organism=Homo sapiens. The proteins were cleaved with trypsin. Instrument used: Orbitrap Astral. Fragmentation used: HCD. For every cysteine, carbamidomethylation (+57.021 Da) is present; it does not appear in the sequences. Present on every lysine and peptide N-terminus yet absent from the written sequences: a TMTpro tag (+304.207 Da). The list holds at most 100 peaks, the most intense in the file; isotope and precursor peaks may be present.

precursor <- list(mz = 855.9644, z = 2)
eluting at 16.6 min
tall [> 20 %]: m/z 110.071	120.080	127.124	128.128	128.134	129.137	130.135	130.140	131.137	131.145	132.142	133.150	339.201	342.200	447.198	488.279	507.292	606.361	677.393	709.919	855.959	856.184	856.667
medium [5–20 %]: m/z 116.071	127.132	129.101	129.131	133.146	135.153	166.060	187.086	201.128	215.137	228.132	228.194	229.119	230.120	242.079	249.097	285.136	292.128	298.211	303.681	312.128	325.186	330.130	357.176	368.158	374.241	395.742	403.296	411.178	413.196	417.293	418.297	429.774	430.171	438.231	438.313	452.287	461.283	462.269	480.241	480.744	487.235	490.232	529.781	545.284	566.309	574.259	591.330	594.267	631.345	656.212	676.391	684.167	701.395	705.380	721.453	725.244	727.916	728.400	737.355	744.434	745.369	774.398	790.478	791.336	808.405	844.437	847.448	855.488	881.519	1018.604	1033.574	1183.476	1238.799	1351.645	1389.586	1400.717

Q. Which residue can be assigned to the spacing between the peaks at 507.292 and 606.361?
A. The gap equals 99.069 and corresponds to valine (V), which has a residue mass of 99.068.

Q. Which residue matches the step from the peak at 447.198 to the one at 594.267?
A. The distance between the peaks is 147.069, which fits the residue mass of phenylalanine (F), 147.068.

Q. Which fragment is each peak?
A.
| m/z | ion |
|---|---|
| 447.20 | y3+ +HQY |
| 594.27 | y4+ +F |
| 507.29 | b2+ +AM |
| 606.36 | b3+ +V |
| 677.39 | b4+ +A |
| 790.48 | b5+ +L |
| 1018.60 | b7+ +ID |
| 701.40 | b10++ +VFH |
| 292.13 | y2-H2O+ |
| 430.17 | y3-NH3+ |
| 791.34 | y6-NH3+ |
| 847.45 | p-NH3++ |
| 855.96 | p++ |
| 298.21 | int ALI |
| 342.20 | int LID |
| 413.20 | int FHQ |
| 110.07 | imm. H |
| 120.08 | imm. F |
| 127.12 | reporter |
| 127.13 | reporter |
| 128.13 | reporter |
| 128.13 | reporter |
| 129.13 | reporter |
| 129.14 | reporter |
| 130.14 | reporter |
| 130.14 | reporter |
| 131.14 | reporter |
| 131.15 | reporter |
| 132.14 | reporter |
| 133.15 | reporter |
| 133.15 | reporter |
| 135.15 | reporter |

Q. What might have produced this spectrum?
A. AMVALIDVFHQY
Est. probability: 0.99
Runners-up: none close